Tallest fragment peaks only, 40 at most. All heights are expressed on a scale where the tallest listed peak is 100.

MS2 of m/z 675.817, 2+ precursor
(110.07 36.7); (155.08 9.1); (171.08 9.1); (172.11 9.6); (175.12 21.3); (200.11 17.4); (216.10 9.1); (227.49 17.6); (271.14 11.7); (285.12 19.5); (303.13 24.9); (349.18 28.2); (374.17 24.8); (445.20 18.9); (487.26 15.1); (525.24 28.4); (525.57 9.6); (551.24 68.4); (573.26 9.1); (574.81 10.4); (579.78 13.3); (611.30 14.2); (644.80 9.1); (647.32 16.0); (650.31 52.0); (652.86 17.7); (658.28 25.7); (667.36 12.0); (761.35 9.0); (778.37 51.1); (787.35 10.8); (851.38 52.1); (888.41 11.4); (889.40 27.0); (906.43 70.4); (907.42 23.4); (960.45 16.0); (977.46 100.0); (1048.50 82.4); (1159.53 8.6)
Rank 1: SSQAAQQVSDSSR - 99%
Modified residues: none | Formula: C51H87N19O24 | Share of listed intensity explained: 65% | Bond coverage: 8 of 12 | Protein: Laminin subunit beta 3 (LAMB3, F1MMK1) | Organism: Bos taurus | Order not fixed by the main ion series: S1-Q3, S9-D10
Identified fragments:
  977.46 y9
  1048.50 y10
  906.43 y8
  551.24 y5
  650.31 y6
  778.37 y7
  349.18 y3
  889.40 y8-NH3
  303.13 b3
  374.17 b4
  175.12 y1
  285.12 b3-H2O
  445.20 b5
  579.78 y11-H2O++
  271.14 QAA internal
  888.41 y8-H2O
  573.26 b6
  216.10 SQ internal
  761.35 y7-NH3
  1159.53 y11-NH3

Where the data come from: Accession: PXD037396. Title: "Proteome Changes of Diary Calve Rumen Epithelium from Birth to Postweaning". The sample comes from Bos taurus. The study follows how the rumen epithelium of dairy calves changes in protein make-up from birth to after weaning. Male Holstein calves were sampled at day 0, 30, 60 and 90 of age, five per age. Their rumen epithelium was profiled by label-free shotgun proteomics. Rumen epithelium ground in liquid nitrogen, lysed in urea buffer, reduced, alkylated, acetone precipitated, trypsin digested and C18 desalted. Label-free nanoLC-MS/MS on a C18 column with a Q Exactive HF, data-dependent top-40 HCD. Sample details: strain: Holstein; material: rumen epithelium. Proteins were subjected to digestion with trypsin. For these measurements the instrument was Q Exactive HF and fragmentation was done by HCD.